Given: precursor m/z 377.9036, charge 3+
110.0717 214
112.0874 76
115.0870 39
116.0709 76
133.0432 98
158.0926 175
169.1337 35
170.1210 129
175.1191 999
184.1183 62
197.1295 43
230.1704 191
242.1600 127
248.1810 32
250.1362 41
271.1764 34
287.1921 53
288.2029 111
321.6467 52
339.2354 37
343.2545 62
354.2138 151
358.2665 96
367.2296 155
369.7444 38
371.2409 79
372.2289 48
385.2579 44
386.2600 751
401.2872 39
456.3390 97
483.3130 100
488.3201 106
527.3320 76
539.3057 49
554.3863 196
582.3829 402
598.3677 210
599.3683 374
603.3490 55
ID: [TMT6plex]-LLHNHLR
Reliability: high
Formula: C48[13C]4H87N16[15N]O11; Precursor mass error: +1.3 ppm; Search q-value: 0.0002; Source protein: CLIP-associating protein 2 (Clasp2, Q99JD4); Organism: Rattus norvegicus; Order not fixed by the main ion series: N4-H5
Assigned peaks: H immonium 110.0717, R-NH3 immonium 112.0874, y1-NH3 158.0926, y1 175.1191, intact tag 230.1704, y2-NH3 271.1764, y2 288.2029, b1 343.2545, prec-NH3³⁺ 372.2289, b2 456.3390, y4 539.3057

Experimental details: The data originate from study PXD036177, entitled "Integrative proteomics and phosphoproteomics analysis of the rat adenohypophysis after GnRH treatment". The sample was obtained from Rattus norvegicus. Digest: trypsin. Data were collected with HCD fragmentation on Q Exactive HF.